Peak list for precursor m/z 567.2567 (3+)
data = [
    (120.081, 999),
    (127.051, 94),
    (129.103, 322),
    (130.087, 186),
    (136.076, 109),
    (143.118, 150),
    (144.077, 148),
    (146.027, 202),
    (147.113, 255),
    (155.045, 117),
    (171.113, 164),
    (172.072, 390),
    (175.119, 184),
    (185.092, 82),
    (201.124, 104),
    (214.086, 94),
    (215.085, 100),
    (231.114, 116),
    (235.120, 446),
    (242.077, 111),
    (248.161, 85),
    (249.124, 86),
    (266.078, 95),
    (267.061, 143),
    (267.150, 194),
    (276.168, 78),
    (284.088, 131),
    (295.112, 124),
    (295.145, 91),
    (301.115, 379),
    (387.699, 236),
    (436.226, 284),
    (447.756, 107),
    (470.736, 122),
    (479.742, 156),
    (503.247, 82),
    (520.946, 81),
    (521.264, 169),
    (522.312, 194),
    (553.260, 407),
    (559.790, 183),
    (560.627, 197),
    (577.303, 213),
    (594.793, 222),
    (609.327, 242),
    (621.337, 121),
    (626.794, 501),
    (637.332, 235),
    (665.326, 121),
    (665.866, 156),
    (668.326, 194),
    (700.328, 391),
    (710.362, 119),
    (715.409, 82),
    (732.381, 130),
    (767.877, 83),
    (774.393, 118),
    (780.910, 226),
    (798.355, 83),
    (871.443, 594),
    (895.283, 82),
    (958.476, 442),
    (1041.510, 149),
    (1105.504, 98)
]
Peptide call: NGEFFM[+15.9949]SPHDFVTR, very high, 99%
Modified residues: oxidation on M6
Elemental formula: C76H106N20O23S
Calculated monoisotopic mass: 1698.7460 Da
Cleavages seen: 10 of 13
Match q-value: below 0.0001
From protein: Electrogenic aspartate/glutamate antiporter SLC25A13, mitochondrial (Slc25a13, Q9QXX4)
Residues: 30-43
Observed mass: 1698.748 Da
Residues the ladder does not order: N1-G2, D10-V12
Annotation:
120.08: imm F
871.44: y7+
626.79: y10++
235.12: internal PH
958.48: y8+
553.26: y9++
700.33: y11++
172.07: b2+
301.12: b3+
436.23: y7++
387.70: y6++
637.33: y5+
594.79: y10-CH4SO++
668.33: y11-CH4SO++
267.15: internal FF-CO
175.12: y1+
521.26: y9-CH4SO++
479.74: y8++
1041.51: y9-CH4SO+
144.08: a2+
284.09: b3-NH3+
295.11: internal FM[+15.9949]
470.74: y8-H2O++
774.39: y6+
155.05: b2-NH3+
201.12: internal VT
1105.50: y9+
295.15: internal FF
185.09: internal SP
276.17: y2+

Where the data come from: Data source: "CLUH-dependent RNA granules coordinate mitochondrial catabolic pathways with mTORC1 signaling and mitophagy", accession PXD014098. The sample analysed here came from Mus musculus. Experimental condition: material: primary hepatocytes; genotype: liver-specific Cluh knockout. Enzyme used for proteolysis: trypsin. Instrument used: Q Exactive. Fragmentation used: HCD.